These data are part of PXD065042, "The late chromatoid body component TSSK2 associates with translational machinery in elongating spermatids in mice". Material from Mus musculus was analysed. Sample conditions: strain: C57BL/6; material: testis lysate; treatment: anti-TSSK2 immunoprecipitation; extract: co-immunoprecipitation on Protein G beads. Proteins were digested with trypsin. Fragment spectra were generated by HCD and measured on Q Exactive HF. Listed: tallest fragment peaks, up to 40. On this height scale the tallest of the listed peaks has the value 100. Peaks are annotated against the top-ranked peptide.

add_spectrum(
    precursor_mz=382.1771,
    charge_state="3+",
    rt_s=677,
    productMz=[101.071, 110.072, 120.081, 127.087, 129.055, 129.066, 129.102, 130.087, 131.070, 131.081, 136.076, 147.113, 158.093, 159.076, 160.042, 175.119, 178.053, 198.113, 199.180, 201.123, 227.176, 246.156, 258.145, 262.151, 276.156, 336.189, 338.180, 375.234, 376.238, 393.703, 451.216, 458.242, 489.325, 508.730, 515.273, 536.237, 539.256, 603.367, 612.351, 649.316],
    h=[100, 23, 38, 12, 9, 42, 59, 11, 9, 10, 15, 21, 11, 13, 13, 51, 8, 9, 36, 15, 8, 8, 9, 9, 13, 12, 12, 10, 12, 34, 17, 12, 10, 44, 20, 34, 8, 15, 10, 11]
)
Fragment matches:
175.119 → y1 +R
515.273 → y4 +GPW
336.189 → y5 2+ +R
393.703 → y6 2+ +D
451.216 → y7 2+ +D
508.730 → y8 2+ +D
129.066 → b2 +GA
158.093 → y1-NH3
101.071 → a2
Candidate: GADDDRGPWR (confidence 99%)
Modifications: none
Error: +3.3 ppm
Share of listed intensity explained: 41%
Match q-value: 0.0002
Taxon: Mus musculus
Order not fixed by the main ion series: G1-A2, G7-W9